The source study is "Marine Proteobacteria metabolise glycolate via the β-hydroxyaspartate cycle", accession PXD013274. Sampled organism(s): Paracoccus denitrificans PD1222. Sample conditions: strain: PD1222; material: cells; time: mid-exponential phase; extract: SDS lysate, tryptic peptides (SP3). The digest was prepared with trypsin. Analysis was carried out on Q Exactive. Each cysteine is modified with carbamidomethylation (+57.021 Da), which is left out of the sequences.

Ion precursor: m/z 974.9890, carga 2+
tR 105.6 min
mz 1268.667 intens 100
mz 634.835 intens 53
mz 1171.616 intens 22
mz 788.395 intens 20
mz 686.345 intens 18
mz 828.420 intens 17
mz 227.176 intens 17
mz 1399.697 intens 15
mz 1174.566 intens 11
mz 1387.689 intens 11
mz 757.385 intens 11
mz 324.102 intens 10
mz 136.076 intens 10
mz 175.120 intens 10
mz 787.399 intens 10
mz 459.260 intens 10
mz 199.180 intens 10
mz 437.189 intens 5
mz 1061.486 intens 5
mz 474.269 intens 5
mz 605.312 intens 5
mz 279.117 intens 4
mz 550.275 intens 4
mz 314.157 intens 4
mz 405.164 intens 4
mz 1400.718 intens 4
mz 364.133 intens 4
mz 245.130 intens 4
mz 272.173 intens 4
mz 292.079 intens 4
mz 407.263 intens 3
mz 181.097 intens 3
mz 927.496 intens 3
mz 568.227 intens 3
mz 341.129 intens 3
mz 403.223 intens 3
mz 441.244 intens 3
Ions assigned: [(175.120, "y1 +R"), (474.269, "y4 +EVA"), (686.345, "y6 +PD"), (757.385, "y7 +A"), (828.420, "y8 +A"), (927.496, "y9 +V"), (1171.616, "y11 +PF"), (1268.667, "y12 +P"), (634.835, "y12²⁺"), (1399.697, "y13 +M"), (227.176, "b2 +LL"), (550.275, "b4 +YC"), (1174.566, "b10-H2O"), (199.180, "a2"), (245.130, "internal PF"), (292.079, "internal CM"), (324.102, "internal YC"), (437.189, "internal LYC"), (568.227, "internal LYCM"), (136.076, "Imm-Y")]
Best hit: LLYCMPPFVAAPDEVAR (prob. 99%)
Modifications: only the fixed ones | Calculated mass: 1947.9587 Da | Mass error: +2.4 ppm | Bond coverage: 10 of 16 | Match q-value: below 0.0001 | Species: Paracoccus denitrificans | Order not fixed by the main ion series: Y3-C4, P7-F8, P12-D13, E14-A16